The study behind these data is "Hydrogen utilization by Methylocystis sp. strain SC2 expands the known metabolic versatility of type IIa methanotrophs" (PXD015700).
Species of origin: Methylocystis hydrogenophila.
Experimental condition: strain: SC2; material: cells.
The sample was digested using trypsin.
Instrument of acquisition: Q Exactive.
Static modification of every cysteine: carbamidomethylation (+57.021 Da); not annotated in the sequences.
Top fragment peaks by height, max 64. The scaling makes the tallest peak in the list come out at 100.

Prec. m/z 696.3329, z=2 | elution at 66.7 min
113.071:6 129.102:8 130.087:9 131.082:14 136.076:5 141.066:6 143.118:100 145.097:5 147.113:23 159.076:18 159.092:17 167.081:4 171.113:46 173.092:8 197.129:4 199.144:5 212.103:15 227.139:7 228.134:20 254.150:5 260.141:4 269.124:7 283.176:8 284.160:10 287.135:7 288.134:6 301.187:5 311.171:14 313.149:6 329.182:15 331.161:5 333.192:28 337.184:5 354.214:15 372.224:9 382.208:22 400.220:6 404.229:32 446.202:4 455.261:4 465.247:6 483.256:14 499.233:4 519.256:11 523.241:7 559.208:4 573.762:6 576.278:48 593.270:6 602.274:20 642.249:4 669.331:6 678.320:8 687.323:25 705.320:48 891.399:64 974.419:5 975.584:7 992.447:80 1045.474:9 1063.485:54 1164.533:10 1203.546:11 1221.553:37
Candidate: GLGTATWEGDAWK (prob. 99%)
Modified residues: none; Chemical formula: C63H90N16O20; Intensity explained: 85%; Bond coverage: 11 of 12; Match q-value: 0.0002; Measured neutral mass: 1390.651 Da; Order taken from the database: G1-L2
What each peak is: 147.113 -> y1 +K; 333.192 -> y2 +W; 404.229 -> y3 +A; 519.256 -> y4 +D; 576.278 -> y5 +G; 705.320 -> y6 +E; 891.399 -> y7 +W; 446.202 -> y7++; 992.447 -> y8 +T; 1063.485 -> y9 +A; 1164.533 -> y10 +T; 1221.553 -> y11 +G; 171.113 -> b2 +GL; 228.134 -> b3 +G; 329.182 -> b4 +T; 400.220 -> b5 +A; 129.102 -> y1-H2O; 130.087 -> y1-NH3; 1045.474 -> y9-H2O; 523.241 -> y9-H2O++; 573.762 -> y10-H2O++; 1203.546 -> y11-H2O; 602.274 -> y11-H2O++; 311.171 -> b4-H2O; 382.208 -> b5-H2O; 483.256 -> b6-H2O; 669.331 -> b7-H2O; 143.118 -> a2; 301.187 -> a4; 372.224 -> a5; 687.323 -> prec-H2O++; 131.082 -> int. GT-CO; 141.066 -> int. GT-H2O; 145.097 -> int. TA-CO; 159.076 -> int. GT; 173.092 -> int. TA; 260.141 -> int. TW-CO; 288.134 -> int. TW; 331.161 -> int. GTAT; 159.092 -> immonium W